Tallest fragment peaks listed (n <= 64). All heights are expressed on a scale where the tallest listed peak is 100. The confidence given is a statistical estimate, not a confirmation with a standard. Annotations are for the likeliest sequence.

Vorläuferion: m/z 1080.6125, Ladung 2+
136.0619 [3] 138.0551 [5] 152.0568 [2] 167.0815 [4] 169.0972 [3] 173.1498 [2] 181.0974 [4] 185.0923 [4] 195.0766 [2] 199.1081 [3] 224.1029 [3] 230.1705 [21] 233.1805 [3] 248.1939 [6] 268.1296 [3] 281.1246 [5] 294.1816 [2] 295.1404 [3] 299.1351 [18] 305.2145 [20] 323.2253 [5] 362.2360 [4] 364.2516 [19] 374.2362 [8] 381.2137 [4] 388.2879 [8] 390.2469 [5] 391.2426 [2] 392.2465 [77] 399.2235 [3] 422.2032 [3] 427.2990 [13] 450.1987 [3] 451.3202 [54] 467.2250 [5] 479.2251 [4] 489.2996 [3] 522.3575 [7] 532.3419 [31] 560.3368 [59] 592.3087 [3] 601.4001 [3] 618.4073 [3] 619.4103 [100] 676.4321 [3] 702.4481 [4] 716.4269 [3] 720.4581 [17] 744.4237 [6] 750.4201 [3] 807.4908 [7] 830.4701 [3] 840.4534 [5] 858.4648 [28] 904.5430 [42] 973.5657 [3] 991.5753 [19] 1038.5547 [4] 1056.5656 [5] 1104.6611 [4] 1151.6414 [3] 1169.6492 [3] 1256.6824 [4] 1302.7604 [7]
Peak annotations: 167.08 -> internal PS-H2O | 169.10 -> internal PA | 181.10 -> internal PT-H2O | 185.09 -> internal PS | 199.11 -> internal PT | 281.12 -> internal PSN-H2O | 299.14 -> internal PSN | 305.21 -> intact tag | 364.25 -> a1+ | 392.25 -> b1+ | 399.22 -> internal PTLS | 451.32 -> y1+ | 467.23 -> internal PAPSN | 489.30 -> b2+ | 522.36 -> y2+ | 532.34 -> a3+ | 560.34 -> b3+ | 601.40 -> y3-H2O+ | 619.41 -> y3+ | 702.45 -> y4-H2O+ | 716.43 -> a5+ | 720.46 -> y4+ | 744.42 -> b5+ | 807.49 -> y5+ | 830.47 -> a6+ | 840.45 -> b6-H2O+ | 858.46 -> b6+ | 904.54 -> y6+ | 973.57 -> y7-H2O+ | 991.58 -> y7+ | 1038.55 -> b8-H2O+ | 1056.57 -> b8+ | 1104.66 -> y8+ | 1151.64 -> b9-H2O+ | 1169.65 -> b9+ | 1256.68 -> b10+ | 1302.76 -> y10+
Proposed sequence: (tmtpro)-SPAPSNPTLSPSTPAK(tmtpro)
Chance of being right: 99%
Mods: a TMTpro tag on the N-terminus and a TMTpro tag on K16 | Formula: C83[13C]14H160N20[15N]4O30 | Monoisotopic mass: 2159.2083 Da | Explained intensity: 82% | Backbone bonds with an ion: 13 of 15 | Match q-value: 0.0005 | Source protein: Myb-binding protein 1A (Mybbp1a, Q7TPV4) | Residues: 1244-1259 | Organism: Mus musculus | Stretches of unproven order: P4-S5, P7-T8

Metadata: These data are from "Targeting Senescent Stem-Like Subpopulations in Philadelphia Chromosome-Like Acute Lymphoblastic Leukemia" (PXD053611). Sample origin: Mus musculus. Sample details: run type: fraction series; material: leukemia cells from xenograft; health: CRLF2-rearranged Ph-like B-cell acute lymphoblastic leukemia; treatment: ruxolitinib in vivo; extract: TiO2 phosphopeptide enrichment; mixed channels: ruxolitinib 0, 3, 7, 28, 56 days in two xenograft models; fraction: 18. Protease used: trypsin. Fragmentation was carried out by HCD, with Q Exactive HF as the instrument.